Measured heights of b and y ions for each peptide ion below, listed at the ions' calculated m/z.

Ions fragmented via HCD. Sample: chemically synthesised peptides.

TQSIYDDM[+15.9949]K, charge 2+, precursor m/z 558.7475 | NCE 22
147.113  1.0 "y1"
230.114  94.0 "b2"
294.148  9.0 "y2"
317.146  13.0 "b3"
409.175  4.0 "y3"
430.230  5.0 "b4"
508.224  6.0 "y8++"
524.202  8.0 "y4"
593.293  1.0 "b5"
687.265  29.0 "y5"
708.320  1.0 "b6"
800.349  13.0 "y6"
887.382  100.0 "y7"

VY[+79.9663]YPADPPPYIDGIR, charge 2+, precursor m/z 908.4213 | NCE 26
343.105  26.0 "b2"
345.224  4.0 "y3"
460.251  2.0 "y4"
506.169  43.0 "b3"
514.282  7.0 "y9++"
655.841  6.0 "y12++"
674.259  7.0 "b5"
737.372  17.0 "y13++"
789.286  18.0 "b6"
833.452  3.0 "y7"
930.504  7.0 "y8"
1027.557  100.0 "y9"
1142.584  8.0 "y10"
1213.621  3.0 "y11"
1310.674  19.0 "y12"

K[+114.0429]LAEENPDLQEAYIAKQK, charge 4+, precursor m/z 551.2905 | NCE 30
147.113  5.0 "y1"
275.171  8.0 "y2"
294.197  4.0 "y5++"
356.229  16.0 "b2"
375.729  4.0 "y6++"
400.201  2.0 "b6++"
403.266  8.0 "y3"
411.248  4.0 "y7++"
427.266  16.0 "b3"
468.589  68.0 "y12+++"
474.303  24.0 "y4"
475.769  7.0 "y8++"
539.798  13.0 "y9++"
556.309  22.0 "b4"
587.388  18.0 "y5"
596.340  26.0 "y10++"
653.854  28.0 "y11++"
685.352  34.0 "b5"
702.380  100.0 "y12++"
750.451  14.0 "y6"
759.402  5.0 "y13++"
799.394  22.0 "b6"
821.488  12.0 "y7"
823.923  1.0 "y14++"
950.531  13.0 "y8"
1011.474  2.0 "b8"
1078.589  4.0 "y9"
1191.673  2.0 "y10"
1306.700  1.0 "y11"

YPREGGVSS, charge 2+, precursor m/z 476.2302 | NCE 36
106.050  52.0 "y1"
193.082  79.0 "y2"
261.123  1.0 "b2"
330.659  2.0 "b6++"
417.224  8.0 "b3"
423.709  2.0 "b8++"
546.267  4.0 "b4"
603.289  4.0 "b5"
660.310  100.0 "b6"
691.337  9.0 "y7"
759.378  61.0 "b7"
788.390  35.0 "y8"
846.410  9.0 "b8"

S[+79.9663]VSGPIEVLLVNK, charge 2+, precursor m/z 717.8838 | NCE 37
147.113  26.0 "y1"
261.156  100.0 "y2"
267.074  16.0 "b2"
354.106  8.0 "b3"
360.224  41.0 "y3"
473.308  42.0 "y4"
512.824  12.0 "y9++"
586.392  34.0 "y5"
685.461  28.0 "y6"
814.503  39.0 "y7"
927.587  14.0 "y8"
1024.640  21.0 "y9"
1081.662  14.0 "y10"
1168.694  14.0 "y11"

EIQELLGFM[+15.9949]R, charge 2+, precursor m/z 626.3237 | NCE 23
175.119  3.0 "y1"
243.134  8.0 "b2"
322.154  7.0 "y2"
371.193  14.0 "b3"
469.223  12.0 "y3"
500.235  13.0 "b4"
505.260  35.0 "y8++"
526.244  100.0 "y4"
561.802  3.0 "y9++"
613.319  21.0 "b5"
639.328  60.0 "y5"
726.403  15.0 "b6"
752.412  24.0 "y6"
783.425  3.0 "b7"
881.455  30.0 "y7"
930.493  1.0 "b8"
1009.514  20.0 "y8"

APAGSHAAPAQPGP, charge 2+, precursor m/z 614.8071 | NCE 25
116.071  6.0 "y1"
173.092  6.0 "y2"
270.145  100.0 "y3"
297.156  2.0 "b4"
398.203  1.0 "y4"
480.238  9.0 "b11++"
528.765  3.0 "b12++"
557.275  7.0 "b13++"
566.293  4.0 "y6"
592.284  3.0 "b7"
663.321  12.0 "b8"
831.411  3.0 "b10"
959.469  78.0 "b11"
1113.544  2.0 "b13"

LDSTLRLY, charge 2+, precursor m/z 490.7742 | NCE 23
182.081  10.0 "y1"
229.118  55.0 "b2"
295.165  7.0 "y2"
316.150  7.0 "b3"
343.695  2.0 "b6++"
376.719  5.0 "y6++"
400.237  2.0 "b7++"
417.198  2.0 "b4"
451.266  11.0 "y3"
564.350  21.0 "y4"
665.398  16.0 "y5"
686.383  8.0 "b6"
752.430  100.0 "y6"
799.467  9.0 "b7"
867.457  38.0 "y7"

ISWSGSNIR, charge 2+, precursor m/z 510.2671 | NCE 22
175.119  3.0 "y1"
201.123  44.0 "b2"
387.203  2.0 "b3"
410.209  100.0 "y7++"
453.725  16.0 "y8++"
474.235  12.0 "b4"
489.278  8.0 "y4"
546.299  53.0 "y5"
633.331  84.0 "y6"
819.411  84.0 "y7"
906.443  67.0 "y8"

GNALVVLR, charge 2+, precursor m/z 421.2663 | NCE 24
172.072  33.0 "b2"
175.119  5.0 "y1"
243.109  35.0 "b3"
288.203  6.0 "y2"
356.193  6.0 "b4"
387.271  39.0 "y3"
455.261  3.0 "b5"
486.340  100.0 "y4"
599.424  49.0 "y5"
670.461  34.0 "y6"

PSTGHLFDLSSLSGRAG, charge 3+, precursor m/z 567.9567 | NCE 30
147.076  4.0 "y2"
185.092  9.0 "b2"
240.614  8.0 "b5++"
280.661  5.0 "y6++"
297.156  16.0 "b6++"
360.199  24.0 "y4"
370.690  7.0 "b7++"
428.203  76.0 "b8++"
447.231  100.0 "y5"
480.220  25.0 "b5"
484.745  15.0 "b9++"
528.261  9.0 "b10++"
560.315  42.0 "y6"
571.777  3.0 "b11++"
593.304  18.0 "b6"
647.347  58.0 "y7"
734.379  58.0 "y8"
740.373  8.0 "b7"
802.905  9.0 "y16++"
847.463  12.0 "y9"
855.400  28.0 "b8"
962.490  15.0 "y10"
968.484  11.0 "b9"
1055.516  6.0 "b10"
1109.559  8.0 "y11"
1142.548  4.0 "b11"
1222.643  3.0 "y12"

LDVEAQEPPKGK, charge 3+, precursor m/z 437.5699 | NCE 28
147.113  2.0 "y1"
204.134  10.0 "y2"
229.118  58.0 "b2"
263.671  13.0 "y5++"
328.187  5.0 "b3"
332.229  3.0 "y3"
392.222  3.0 "y7++"
427.740  21.0 "y8++"
429.282  14.0 "y4"
457.229  4.0 "b4"
492.261  25.0 "y9++"
526.335  100.0 "y5"
528.266  5.0 "b5"
541.796  36.0 "y10++"
599.309  35.0 "y11++"
655.377  19.0 "y6"
783.436  9.0 "y7"
854.473  27.0 "y8"
983.516  10.0 "y9"

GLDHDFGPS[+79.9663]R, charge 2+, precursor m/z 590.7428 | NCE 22
171.113  14.0 "b2"
175.119  33.0 "y1"
286.140  11.0 "b3"
423.199  31.0 "b4"
439.170  10.0 "y3"
448.177  37.0 "y7++"
496.192  18.0 "y4"
505.690  29.0 "y8++"
538.226  100.0 "b5"
562.232  11.0 "y9++"
643.260  33.0 "y5"
685.294  48.0 "b6"
742.315  17.0 "b7"
758.287  30.0 "y6"

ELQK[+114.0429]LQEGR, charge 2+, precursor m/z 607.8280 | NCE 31
175.119  11.0 "y1"
232.140  41.0 "y2"
243.134  7.0 "b2"
361.183  41.0 "y3"
371.193  9.0 "b3"
422.735  8.0 "y6++"
486.765  12.0 "y7++"
489.242  77.0 "y4"
543.307  8.0 "y8++"
602.326  100.0 "y5"
613.330  4.0 "b4"
844.464  67.0 "y6"
972.522  38.0 "y7"